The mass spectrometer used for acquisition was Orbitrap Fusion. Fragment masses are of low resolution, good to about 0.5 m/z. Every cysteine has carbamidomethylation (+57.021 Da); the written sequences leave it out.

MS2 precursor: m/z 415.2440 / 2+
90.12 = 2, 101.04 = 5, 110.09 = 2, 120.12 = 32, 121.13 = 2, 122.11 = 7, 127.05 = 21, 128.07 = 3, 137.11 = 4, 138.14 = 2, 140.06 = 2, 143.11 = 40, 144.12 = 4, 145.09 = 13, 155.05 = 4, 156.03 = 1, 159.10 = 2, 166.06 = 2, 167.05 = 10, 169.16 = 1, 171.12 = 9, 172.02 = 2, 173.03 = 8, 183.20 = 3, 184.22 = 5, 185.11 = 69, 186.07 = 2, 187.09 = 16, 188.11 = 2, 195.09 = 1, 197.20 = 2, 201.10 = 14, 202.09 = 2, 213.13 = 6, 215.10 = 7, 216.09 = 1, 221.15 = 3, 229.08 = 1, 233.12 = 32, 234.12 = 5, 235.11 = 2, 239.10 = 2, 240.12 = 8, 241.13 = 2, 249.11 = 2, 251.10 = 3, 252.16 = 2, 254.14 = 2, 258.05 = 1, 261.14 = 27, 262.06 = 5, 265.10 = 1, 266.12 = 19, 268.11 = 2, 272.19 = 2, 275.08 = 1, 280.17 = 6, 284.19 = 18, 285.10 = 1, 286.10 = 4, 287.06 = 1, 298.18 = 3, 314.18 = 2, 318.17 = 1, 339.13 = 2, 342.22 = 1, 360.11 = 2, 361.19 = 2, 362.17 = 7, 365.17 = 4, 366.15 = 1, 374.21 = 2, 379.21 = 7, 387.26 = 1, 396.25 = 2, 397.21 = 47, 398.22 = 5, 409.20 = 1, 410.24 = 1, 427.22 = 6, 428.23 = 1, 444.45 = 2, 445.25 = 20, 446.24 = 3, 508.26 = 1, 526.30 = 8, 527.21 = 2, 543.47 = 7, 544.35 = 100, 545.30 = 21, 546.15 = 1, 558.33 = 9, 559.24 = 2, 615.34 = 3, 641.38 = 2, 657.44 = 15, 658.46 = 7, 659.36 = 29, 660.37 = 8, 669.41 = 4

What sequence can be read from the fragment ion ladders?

In neutral form, the 2+ precursor at m/z 415.2440 has a mass of 828.473 Da.

y-ion series, C-terminus onward, starting at 19.018 (water plus a proton):
y(n) 185.11: +166.09 = an unassigned stretch
y(n) 284.19: +99.08 = V
y(n) 397.21: +113.02 = L/I
y(n) 544.35: +147.14 = F
y(n) 657.44: +113.09 = L/I
From the last y ion to the intact peptide (MH+): 172.04 = a gap consistent with A + T, or D + G

Starting from a proton (1.007), the b series reads from the N-terminus:
b2 173.03: +172.02 = a gap consistent with A + T, or D + G
b3 286.10: +113.07 = L/I

From these steps alone: <172.02>LFLV<166.09>. Leu and Ile weigh the same, so both are written L.

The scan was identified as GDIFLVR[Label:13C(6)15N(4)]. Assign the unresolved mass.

172.02: GD, 172.048 by calculation
166.09: R[Label:13C(6)15N(4)], 166.109 by calculation
Total: 828.473 Da calculated, 828.473 Da from the precursor.

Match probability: 99%
What each peak is: 544.35 -> y4, 185.11 -> y1, 397.21 -> y3, 120.12 -> Imm-F, 545.30 -> y4 13C, 266.12 -> y2-H2O, 284.19 -> y2, 657.44 -> y5, 145.09 -> a2, 167.05 -> y1-H2O, 173.03 -> b2, 379.21 -> y3-H2O, 658.46 -> y5 13C, 398.22 -> y3 13C, 155.05 -> b2-H2O, 286.10 -> b3, 268.11 -> b3-H2O